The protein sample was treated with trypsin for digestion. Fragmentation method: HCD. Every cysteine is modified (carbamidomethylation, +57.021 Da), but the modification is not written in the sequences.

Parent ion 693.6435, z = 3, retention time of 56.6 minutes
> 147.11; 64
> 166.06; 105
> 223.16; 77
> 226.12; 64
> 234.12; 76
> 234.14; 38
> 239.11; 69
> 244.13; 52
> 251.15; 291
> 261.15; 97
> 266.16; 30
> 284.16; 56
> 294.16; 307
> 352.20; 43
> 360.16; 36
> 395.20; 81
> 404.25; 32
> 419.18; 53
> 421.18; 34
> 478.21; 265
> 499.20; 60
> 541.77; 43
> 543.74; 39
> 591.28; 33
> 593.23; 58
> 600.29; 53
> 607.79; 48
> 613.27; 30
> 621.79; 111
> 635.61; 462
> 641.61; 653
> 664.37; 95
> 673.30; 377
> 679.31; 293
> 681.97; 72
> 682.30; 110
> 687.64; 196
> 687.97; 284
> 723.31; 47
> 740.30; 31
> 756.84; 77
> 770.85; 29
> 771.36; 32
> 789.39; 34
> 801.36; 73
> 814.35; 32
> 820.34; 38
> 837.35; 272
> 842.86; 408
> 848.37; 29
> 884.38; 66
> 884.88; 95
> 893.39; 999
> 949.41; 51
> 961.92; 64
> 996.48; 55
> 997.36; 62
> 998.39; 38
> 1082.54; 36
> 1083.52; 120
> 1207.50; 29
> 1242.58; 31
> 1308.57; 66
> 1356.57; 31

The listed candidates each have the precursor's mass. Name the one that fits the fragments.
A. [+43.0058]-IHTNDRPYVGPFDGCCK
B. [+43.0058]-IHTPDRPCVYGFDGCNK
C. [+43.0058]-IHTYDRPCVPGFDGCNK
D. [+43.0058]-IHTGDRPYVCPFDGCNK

D - [+43.0058]-IHTGDRPYVCPFDGCNK. Count of matched b and y ions: 6 for A, 12 for B, 14 for C and 22 for D.

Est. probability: 99%
Fragment matches:
y1	147.11
int HT	239.11
y2-NH3	244.13
y2	261.15
a2	266.16
b2	294.16
int PFD	360.16
b3	395.20
y7(2+)	419.18
y3	421.18
y4	478.21
y8(2+)	499.20
b9(2+)	541.77
y5	593.23
b10-NH3(2+)	613.27
b10(2+)	621.79
y16(3+)	641.61
precursor-H2O(3+)	687.64
precursor-NH3(3+)	687.97
y6	740.30
y12(2+)	756.84
b13(2+)	801.36
y13(2+)	814.35
y7-NH3	820.34
y7	837.35
y14(2+)	842.86
y15-H2O(2+)	884.38
y15-NH3(2+)	884.88
y15(2+)	893.39
y16(2+)	961.92
b9	1082.54
b10	1242.58
y11	1356.57